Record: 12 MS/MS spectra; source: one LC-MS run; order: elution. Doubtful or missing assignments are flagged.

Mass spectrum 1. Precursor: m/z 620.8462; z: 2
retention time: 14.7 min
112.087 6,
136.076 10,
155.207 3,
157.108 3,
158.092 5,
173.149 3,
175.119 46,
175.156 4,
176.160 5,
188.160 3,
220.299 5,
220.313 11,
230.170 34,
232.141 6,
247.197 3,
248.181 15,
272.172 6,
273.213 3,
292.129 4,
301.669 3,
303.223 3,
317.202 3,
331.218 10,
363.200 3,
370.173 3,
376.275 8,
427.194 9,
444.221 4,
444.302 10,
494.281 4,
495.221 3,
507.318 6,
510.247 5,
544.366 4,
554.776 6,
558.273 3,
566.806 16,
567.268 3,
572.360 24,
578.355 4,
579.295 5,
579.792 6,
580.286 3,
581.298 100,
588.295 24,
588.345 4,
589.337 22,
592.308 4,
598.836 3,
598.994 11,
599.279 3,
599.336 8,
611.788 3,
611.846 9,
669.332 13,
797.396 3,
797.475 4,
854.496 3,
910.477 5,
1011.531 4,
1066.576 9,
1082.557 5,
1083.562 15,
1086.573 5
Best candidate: [TMT6plex]-TLQPQGPDR (confidence 99%)
Assignments:
175.119,y1
230.170,whole tag
572.360,b3
669.332,y6
444.302,b2
331.218,b1
427.194,y4-NH3
1066.576,b8
611.846,p-H2O++
112.087,imm R-NH3
910.477,y8
158.092,y1-NH3
444.221,y4
797.475,b5
544.366,a3
495.221,internal PQGPD
854.496,b6
370.173,y3-NH3
797.396,y7
303.223,a1
157.108,y1-H2O

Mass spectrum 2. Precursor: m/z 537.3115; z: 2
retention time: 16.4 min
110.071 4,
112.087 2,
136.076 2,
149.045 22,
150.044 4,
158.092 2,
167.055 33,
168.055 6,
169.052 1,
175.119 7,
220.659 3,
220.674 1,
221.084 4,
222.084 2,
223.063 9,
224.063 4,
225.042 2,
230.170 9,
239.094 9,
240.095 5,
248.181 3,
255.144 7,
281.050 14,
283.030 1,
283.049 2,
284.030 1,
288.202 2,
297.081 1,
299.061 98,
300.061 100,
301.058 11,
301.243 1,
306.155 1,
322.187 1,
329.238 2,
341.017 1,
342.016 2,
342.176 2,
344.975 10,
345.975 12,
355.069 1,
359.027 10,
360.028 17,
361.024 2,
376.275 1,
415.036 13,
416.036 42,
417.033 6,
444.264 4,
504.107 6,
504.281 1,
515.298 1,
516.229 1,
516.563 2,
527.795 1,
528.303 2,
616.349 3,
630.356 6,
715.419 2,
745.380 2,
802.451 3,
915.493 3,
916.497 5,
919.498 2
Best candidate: [TMT6plex]-VDATVSPR (confidence 90%)
Assignments:
230.170,whole tag
255.144,y2-NH3
175.119,y1
630.356,y6
444.264,b2
616.349,b4
802.451,b6
745.380,y7
158.092,y1-NH3
342.176,y3-NH3
329.238,b1
715.419,b5
112.087,imm R-NH3
528.303,p-H2O++
515.298,b3
301.243,a1

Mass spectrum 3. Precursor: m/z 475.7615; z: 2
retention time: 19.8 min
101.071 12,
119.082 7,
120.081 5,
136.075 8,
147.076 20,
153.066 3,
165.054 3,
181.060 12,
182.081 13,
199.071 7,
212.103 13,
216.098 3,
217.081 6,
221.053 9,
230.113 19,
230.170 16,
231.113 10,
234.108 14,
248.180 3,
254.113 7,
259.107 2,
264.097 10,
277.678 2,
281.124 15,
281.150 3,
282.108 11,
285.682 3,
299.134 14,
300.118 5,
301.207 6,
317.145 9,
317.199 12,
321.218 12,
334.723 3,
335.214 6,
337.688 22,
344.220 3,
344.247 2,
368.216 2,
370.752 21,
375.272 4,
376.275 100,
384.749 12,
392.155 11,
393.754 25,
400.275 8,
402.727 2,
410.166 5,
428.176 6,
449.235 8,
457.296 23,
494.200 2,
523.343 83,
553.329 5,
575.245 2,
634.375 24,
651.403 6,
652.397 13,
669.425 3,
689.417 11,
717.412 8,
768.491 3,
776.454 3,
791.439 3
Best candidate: [TMT6plex]-AVGPYSQ (confidence 45%)
Assignments:
457.296,b3
147.076,y1
230.170,whole tag
234.108,y2
101.071,imm Q
689.417,a5
400.275,b2
717.412,b5
136.075,imm Y
301.207,b1
217.081,y2-NH3
216.098,y2-H2O

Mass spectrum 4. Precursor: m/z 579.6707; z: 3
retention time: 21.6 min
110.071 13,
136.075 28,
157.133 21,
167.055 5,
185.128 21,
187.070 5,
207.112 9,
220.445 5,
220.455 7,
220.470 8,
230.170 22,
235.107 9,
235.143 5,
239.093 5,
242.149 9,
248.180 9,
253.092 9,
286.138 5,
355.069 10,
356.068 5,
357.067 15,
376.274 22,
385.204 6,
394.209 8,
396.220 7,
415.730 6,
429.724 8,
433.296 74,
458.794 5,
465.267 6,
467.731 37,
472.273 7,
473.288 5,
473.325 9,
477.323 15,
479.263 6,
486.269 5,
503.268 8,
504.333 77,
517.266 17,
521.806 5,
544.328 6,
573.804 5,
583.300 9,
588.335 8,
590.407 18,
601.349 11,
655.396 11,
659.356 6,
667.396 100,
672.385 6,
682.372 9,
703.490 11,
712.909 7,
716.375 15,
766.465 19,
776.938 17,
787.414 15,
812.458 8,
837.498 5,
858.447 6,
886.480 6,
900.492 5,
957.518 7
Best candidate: IAGADK[TMT6plex]DAVYAGK[TMT6plex] (confidence 99%)
Assignments:
667.396,y4
504.333,y3
433.296,y2
136.075,imm Y
376.274,y1
230.170,whole tag
157.133,a2
185.128,b2
766.465,y5
776.938,y11++
601.349,internal GADK[TMT6plex]
655.396,y8++
242.149,b3
207.112,internal YA-CO
235.107,internal YA
812.458,y12++
712.909,y9++
659.356,internal ADK[TMT6plex]D
544.328,internal ADK[TMT6plex]
486.269,b8++
473.288,internal DK[TMT6plex]
837.498,y6
187.070,internal AD
286.138,internal DAV
900.492,b7

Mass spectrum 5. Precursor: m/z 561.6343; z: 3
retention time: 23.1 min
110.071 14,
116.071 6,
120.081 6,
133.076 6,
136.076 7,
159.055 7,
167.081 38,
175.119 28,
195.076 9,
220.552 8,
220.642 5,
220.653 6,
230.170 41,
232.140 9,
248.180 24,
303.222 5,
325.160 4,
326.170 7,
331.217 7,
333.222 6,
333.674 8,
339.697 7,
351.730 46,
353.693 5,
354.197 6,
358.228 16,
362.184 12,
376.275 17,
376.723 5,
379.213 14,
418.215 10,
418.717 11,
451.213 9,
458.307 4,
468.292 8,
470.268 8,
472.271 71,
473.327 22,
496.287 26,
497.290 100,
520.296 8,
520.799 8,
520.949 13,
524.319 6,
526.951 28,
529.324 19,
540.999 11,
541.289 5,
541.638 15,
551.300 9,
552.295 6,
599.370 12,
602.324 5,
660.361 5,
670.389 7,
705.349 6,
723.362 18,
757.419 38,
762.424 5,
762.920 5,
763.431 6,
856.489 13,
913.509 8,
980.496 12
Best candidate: no peptide assigned

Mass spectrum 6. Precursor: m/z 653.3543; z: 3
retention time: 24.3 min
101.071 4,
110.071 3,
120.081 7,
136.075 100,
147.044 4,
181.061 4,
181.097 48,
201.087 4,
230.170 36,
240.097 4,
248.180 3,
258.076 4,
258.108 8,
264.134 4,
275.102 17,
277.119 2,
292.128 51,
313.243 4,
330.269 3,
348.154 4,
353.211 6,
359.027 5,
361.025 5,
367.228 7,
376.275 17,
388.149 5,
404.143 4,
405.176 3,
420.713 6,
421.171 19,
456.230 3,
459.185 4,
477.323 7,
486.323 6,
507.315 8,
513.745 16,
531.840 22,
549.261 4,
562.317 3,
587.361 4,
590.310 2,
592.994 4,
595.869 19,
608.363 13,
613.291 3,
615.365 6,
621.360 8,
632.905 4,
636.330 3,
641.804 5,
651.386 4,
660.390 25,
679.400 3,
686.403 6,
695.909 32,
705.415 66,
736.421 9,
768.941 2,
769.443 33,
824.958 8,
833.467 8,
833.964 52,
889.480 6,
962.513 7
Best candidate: YQEFAEQK[TMT6plex]PTMK[TMT6plex] (confidence 99%)
Assignments:
136.075,imm Y
705.415,y4
833.964,y10++
292.128,b2
230.170,whole tag
769.443,y9++
695.909,y8++
660.390,y7++
531.840,y5++
421.171,b3
595.869,y6++
275.102,b2-NH3
376.275,y1
608.363,y3
507.315,y2
824.958,y10-H2O++
258.108,internal QE
120.081,imm F
686.403,internal AEQK[TMT6plex]
615.365,internal EQK[TMT6plex]
486.323,internal QK[TMT6plex]
353.211,y4++
889.480,y11-NH3++
201.087,internal AE
404.143,b3-NH3
101.071,imm Q
240.097,internal QE-H2O
587.361,y6-NH3++
651.386,y7-H2O++
264.134,a2
348.154,internal EFA
405.176,internal QEF
277.119,internal EF

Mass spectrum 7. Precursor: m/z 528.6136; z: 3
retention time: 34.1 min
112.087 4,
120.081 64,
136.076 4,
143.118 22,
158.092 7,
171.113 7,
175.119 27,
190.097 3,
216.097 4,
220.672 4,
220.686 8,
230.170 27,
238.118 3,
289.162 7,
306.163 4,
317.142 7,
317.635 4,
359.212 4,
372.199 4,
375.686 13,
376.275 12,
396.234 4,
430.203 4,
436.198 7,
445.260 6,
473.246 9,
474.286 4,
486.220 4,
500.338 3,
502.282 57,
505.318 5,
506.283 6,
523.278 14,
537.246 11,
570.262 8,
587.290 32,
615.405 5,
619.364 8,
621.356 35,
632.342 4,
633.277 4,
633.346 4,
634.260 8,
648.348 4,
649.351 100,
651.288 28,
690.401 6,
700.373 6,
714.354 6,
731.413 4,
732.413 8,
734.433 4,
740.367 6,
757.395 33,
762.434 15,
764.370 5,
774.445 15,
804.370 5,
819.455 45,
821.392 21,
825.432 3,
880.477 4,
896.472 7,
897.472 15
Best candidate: [TMT6plex]-GASGFLGLNTM[Oxidation]NR isolated at M+1 (confidence 99%)
Assignments:
649.351,b5
120.081,imm F
502.282,b4
819.455,b7
621.356,a5
757.395,y7-CH4SO
587.290,y5-CH4SO
651.288,y5
230.170,whole tag
175.119,y1
143.118,internal LG-CO
821.392,y7
762.434,b6
537.246,y4
473.246,y4-CH4SO
634.260,y5-NH3
158.092,y1-NH3
317.142,y5-H2O++
289.162,y2
436.198,y3
171.113,internal LG
445.260,b3
700.373,y6-CH4SO
764.370,y6
804.370,y7-NH3
633.277,y5-H2O
317.635,y5-NH3++
112.087,imm R-NH3
216.097,internal NT
474.286,a4
372.199,y3-CH4SO

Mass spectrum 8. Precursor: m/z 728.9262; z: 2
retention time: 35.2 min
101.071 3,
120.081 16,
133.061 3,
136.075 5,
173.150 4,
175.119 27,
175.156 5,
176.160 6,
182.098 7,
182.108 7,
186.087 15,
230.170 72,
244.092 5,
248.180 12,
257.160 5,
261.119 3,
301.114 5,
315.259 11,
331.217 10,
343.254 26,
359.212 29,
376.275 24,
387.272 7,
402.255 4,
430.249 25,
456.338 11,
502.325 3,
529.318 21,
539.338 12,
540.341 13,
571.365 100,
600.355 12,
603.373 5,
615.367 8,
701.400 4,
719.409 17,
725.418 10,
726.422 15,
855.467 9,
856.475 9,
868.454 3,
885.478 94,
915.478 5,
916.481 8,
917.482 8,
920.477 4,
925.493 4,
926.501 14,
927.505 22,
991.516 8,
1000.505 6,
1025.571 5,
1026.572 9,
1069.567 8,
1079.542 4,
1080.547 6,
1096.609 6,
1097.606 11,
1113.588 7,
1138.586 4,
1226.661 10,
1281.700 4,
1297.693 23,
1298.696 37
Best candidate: [TMT6plex]-LIDPSGQEIVR isolated at M+1 (confidence 99%)
Assignments:
571.365,b3
885.478,y8
230.170,whole tag
175.119,y1
343.254,b1
456.338,b2
315.259,a1
1069.567,b8
387.272,y3
1113.588,y10
1000.505,y9
257.160,y2-NH3
701.400,y6
868.454,y8-NH3
101.071,imm Q

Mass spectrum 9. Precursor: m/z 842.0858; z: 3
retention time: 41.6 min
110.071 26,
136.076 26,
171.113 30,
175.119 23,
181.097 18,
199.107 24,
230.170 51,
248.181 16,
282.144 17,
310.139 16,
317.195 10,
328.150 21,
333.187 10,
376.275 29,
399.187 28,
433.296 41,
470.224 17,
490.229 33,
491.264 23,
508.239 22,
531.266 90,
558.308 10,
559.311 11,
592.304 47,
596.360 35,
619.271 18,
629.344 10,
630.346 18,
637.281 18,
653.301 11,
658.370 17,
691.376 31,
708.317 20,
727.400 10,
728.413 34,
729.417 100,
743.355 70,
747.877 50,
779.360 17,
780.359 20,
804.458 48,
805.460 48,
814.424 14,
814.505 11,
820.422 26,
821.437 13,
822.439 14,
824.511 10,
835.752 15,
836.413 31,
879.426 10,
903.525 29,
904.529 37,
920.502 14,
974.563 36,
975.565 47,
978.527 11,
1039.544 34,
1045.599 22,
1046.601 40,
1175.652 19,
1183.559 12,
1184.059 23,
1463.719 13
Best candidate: [TMT6plex]-SLNNYVGIEEDPTNMYGK[TMT6plex], carrying a sodium ion in place of a proton (+21.982 Da) at an undetermined site (confidence 90%)
Assignments:
230.170,whole tag
433.296,y2
596.360,y3
1039.544,y7
836.413,p-NH3+++
376.275,y1
136.076,imm Y
658.370,b4
920.502,b6
822.439,b5 13C
821.437,b5
653.301,y9++
727.400,y4

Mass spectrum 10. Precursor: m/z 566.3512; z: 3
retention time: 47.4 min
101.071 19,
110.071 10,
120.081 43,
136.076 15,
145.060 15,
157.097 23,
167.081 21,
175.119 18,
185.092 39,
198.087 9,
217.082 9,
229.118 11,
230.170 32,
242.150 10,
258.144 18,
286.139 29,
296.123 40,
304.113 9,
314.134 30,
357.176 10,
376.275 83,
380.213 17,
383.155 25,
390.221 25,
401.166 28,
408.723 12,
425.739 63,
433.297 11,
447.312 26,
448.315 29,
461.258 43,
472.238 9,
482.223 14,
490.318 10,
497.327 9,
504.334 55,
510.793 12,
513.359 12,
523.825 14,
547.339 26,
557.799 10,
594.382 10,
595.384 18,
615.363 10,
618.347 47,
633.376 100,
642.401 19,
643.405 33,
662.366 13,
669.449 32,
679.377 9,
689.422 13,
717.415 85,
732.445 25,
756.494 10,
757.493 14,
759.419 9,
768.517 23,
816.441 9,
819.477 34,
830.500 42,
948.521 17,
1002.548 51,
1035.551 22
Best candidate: [TMT6plex]-GLLVGVIGPN[Deamidated]GGGK[TMT6plex] (confidence 99%)
Assignments:
376.275,y1
230.170,whole tag
669.449,b5
547.339,y4
768.517,b6
380.213,y6++
662.366,y5
408.723,y7++
513.359,b3
433.297,y2
490.318,y3
816.441,y7
759.419,y6

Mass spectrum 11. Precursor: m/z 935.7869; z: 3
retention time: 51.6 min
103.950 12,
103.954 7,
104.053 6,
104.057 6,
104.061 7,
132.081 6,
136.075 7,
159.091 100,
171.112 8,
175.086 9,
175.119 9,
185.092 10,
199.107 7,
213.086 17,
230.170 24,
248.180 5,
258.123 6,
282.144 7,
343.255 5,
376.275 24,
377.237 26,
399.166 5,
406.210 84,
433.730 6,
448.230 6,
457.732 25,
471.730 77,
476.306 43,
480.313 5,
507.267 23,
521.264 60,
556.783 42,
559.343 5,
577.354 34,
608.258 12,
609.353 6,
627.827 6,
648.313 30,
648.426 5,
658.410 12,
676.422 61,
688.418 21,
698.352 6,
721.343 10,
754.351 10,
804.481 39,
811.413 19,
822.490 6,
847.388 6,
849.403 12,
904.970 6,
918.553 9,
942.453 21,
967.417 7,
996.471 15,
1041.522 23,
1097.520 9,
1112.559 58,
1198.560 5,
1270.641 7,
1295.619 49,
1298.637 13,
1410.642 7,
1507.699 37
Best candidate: [TMT6plex]-IHESDMVAWPDPTTFQIC[Carbamidomethyl]SWR (confidence 99%)
Assignments:
159.091,imm W
406.210,b5++
471.730,b6++
521.264,b7++
1112.559,b8
1295.619,y10
556.783,b8++
1507.699,y12
648.313,y10++
230.170,whole tag
1041.522,b7
942.453,b6
811.413,b5
213.086,internal PD
996.471,y7
1298.637,b9
849.403,y6
608.258,y4
754.351,y12++
721.343,y5
185.092,internal PD-CO
1097.520,y8
175.119,y1
171.112,internal VA
1410.642,y11
199.107,internal PT
1270.641,a9
609.353,b3
847.388,y13++
258.123,internal AW
698.352,b10++
104.053,imm M
448.230,y3
343.255,b1
399.166,internal WPD
480.313,b2
1198.560,y9

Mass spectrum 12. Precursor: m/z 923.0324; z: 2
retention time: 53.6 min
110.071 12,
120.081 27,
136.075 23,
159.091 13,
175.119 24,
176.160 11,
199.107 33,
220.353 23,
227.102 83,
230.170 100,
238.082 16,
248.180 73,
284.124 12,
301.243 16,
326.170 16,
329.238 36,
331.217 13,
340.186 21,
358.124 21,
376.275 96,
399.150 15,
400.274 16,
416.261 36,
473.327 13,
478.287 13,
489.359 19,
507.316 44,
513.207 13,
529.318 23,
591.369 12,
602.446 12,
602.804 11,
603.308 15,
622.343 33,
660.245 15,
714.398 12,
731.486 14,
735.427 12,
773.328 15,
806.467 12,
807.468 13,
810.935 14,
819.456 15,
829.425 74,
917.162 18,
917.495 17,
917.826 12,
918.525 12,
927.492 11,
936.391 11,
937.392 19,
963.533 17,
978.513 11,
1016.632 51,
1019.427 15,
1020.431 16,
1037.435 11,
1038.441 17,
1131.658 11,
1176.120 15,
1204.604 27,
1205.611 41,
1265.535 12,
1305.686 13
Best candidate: [TMT6plex]-VAEGGAN[Deamidated]WVELLK[TMT6plex] (confidence 99%)
Assignments:
230.170,whole tag
376.275,y1
829.425,b7
1016.632,y6
329.238,b1
529.318,b3
489.359,y2
400.274,b2
301.243,a1
731.486,y4
159.091,imm W
602.446,y3
714.398,b6
1131.658,y7

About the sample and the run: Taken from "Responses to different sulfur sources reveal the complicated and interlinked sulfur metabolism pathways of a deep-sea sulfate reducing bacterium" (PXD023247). The sample comes from Oceanidesulfovibrio marinus. Sample details: run type: fraction series; strain: CS1; material: cells. Digested with trypsin. Setup: Q Exactive Plus, HCD.